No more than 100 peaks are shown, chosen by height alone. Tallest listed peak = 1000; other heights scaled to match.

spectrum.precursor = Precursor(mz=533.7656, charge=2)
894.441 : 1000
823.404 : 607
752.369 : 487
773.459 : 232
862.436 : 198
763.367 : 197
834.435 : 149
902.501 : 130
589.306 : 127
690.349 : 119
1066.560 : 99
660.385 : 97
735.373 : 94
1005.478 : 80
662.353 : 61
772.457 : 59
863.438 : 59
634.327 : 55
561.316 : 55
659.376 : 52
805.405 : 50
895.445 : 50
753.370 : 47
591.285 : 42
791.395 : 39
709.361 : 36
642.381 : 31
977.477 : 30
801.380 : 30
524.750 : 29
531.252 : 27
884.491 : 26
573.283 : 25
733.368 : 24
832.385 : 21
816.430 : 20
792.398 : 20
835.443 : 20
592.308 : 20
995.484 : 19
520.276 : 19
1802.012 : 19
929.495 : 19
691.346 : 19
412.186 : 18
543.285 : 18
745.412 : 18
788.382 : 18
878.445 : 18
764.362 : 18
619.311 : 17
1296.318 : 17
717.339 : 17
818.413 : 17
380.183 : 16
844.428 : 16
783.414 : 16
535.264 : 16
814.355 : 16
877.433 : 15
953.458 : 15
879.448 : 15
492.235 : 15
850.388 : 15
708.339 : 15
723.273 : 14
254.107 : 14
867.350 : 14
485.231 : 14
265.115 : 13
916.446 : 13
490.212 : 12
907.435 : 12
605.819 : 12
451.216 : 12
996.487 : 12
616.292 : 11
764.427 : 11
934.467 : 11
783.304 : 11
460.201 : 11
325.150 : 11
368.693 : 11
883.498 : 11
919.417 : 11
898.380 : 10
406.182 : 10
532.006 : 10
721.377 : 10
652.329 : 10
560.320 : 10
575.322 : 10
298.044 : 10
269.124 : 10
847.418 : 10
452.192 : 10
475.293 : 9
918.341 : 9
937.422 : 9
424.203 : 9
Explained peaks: 589.31 y4, 752.37 y5 +Y, 823.40 y6 +A, 894.44 y7 +A, 995.48 y8 +T, 634.33 b6, 763.37 b7 +E, 862.44 b8 +V, 977.48 y8-H2O, 844.43 b8-H2O, 735.37 a7, 834.44 a8, 753.37 y5+i, 764.36 b7+i, 835.44 a8+i, 863.44 b8+i, 895.45 y7+i, 996.49 y8+i
Possible identities:
  ATAAYREVW | very high
Mods: none; Mass error: -7.2 ppm; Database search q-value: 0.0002; Organism: Homo sapiens; Measured neutral mass: 1065.517 Da; Residues whose order the peaks leave open: none
Probable second peptide in the scan: YEIVNRASL (2+, m/z 532.79): 560.32 y5, 619.31 b5, 659.38 y6, 772.46 y7

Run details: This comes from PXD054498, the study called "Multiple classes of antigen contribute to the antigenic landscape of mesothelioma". Taxonomy: Homo sapiens. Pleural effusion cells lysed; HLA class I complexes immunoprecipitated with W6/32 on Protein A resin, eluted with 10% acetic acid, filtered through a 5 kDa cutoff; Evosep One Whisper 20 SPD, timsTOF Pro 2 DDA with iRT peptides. Experimental condition: material: pleural effusion cells; clinical group: epithelioid malignant pleural mesothelioma; extract: HLA class I peptides (W6/32 immunoprecipitation). Prep note: protease digestion skipped. The instrument used was Bruker Daltonics timsTOF series.